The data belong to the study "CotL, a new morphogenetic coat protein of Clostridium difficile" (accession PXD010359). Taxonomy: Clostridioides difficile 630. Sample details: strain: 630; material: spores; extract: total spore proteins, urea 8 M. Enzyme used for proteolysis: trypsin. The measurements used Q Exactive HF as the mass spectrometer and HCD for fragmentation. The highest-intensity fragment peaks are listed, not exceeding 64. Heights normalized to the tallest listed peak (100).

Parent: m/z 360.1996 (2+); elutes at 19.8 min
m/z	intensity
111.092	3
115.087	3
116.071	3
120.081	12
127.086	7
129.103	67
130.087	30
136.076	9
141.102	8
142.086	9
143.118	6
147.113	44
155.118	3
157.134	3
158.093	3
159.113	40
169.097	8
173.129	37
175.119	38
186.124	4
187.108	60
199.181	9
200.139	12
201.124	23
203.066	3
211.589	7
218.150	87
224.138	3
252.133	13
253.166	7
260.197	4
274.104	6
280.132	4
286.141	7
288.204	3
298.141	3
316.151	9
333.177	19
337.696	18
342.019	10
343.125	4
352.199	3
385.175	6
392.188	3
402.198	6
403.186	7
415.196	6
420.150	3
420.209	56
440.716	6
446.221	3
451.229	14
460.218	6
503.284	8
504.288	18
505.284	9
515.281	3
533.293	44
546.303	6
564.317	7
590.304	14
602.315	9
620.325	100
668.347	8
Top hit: VSISDAK (confident, 99%)
Modifications: none
Elemental formula: C30H54N8O12
Monoisotopic mass: 718.3861 Da
Explained intensity: 64%
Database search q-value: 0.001
Source protein: NAD kinase (ppnK, Q18AP9)
Position in protein: 240-246
Ions assigned:
111.092	3	?
115.087	3	?
116.071	3	?
120.081	12	?
127.086	7	?
129.103	67	y1-H2O+
130.087	30	y1-NH3+
136.076	9	?
141.102	8	?
142.086	9	?
143.118	6	?
147.113	44	y1+
155.118	3	?
157.134	3	?
158.093	3	?
159.113	40	a2+
169.097	8	b2-H2O+
173.129	37	?
175.119	38	?
186.124	4	?
187.108	60	b2+
199.181	9	?
200.139	12	y2-H2O+
201.124	23	y2-NH3+
203.066	3	int SD
211.589	7	?
218.150	87	y2+
224.138	3	?
252.133	13	?
253.166	7	?
260.197	4	?
274.104	6	int SDA
280.132	4	?
286.141	7	?
288.204	3	?
298.141	3	?
316.151	9	y3-NH3+
333.177	19	y3+
337.696	18	?
342.019	10	?
343.125	4	?
352.199	3	?
385.175	6	?
392.188	3	?
402.198	6	y4-H2O+
403.186	7	y4-NH3+
415.196	6	?
420.150	3	?
420.209	56	y4+
440.716	6	?
446.221	3	?
451.229	14	?
460.218	6	?
503.284	8	?
504.288	18	?
505.284	9	?
515.281	3	y5-H2O+
533.293	44	y5+
546.303	6	?
564.317	7	?
590.304	14	?
602.315	9	y6-H2O+
620.325	100	y6+
668.347	8	?